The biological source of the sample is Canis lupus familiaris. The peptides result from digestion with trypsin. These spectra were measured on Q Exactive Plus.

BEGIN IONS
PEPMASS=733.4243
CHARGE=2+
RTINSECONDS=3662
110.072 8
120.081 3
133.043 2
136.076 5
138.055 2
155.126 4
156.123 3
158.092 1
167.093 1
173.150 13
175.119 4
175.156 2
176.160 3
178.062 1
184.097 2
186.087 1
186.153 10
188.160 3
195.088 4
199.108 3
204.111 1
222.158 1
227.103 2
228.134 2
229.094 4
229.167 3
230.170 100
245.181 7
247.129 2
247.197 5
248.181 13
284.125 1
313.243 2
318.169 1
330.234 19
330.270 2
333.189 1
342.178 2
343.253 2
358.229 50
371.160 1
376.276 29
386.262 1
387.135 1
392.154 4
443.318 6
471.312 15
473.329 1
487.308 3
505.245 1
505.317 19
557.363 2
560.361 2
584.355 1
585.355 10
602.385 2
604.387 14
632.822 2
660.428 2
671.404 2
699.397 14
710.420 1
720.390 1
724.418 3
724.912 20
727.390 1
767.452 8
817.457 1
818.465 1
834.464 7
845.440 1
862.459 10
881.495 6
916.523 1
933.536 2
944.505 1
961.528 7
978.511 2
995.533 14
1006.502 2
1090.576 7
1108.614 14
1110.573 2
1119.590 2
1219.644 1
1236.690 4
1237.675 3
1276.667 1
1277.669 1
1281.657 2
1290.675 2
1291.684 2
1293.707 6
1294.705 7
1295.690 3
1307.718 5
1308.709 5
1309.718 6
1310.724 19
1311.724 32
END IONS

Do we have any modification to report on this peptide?
Yes, the peptide has a TMT 6/10/11-plex tag on the N-terminus and a TMT 6/10/11-plex tag on K8.

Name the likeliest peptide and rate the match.
[TMT6plex]-QINNYVEK[TMT6plex]
Confidence in the match: confident
Next best: -

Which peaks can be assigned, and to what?
y1+ +K[TMT6plex] 376.276; y2+ +E 505.317; y3+ +V 604.387; y4+ +Y 767.452; y5+ +N 881.495; y6+ +N 995.533; y7+ +I 1108.614; b1+ +[TMT6plex]-Q 358.229; b2+ +I 471.312; b3+ +N 585.355; b4+ +N 699.397; b5+ +Y 862.459; b6+ +V 961.528; b7+ +E 1090.576; y2-H2O+ 487.308; y6-NH3+ 978.511; b5-NH3+ 845.440; b6-NH3+ 944.505; a1+ 330.234; a2+ 443.318; a3+ 557.363; a4+ 671.404; a5+ 834.464; a6+ 933.536; p-H2O++ 724.418; p-NH3++ 724.912; int IN 228.134; int NN 229.094; int INN 342.178; int NNY 392.154; imm. Y 136.076; intact tag 230.170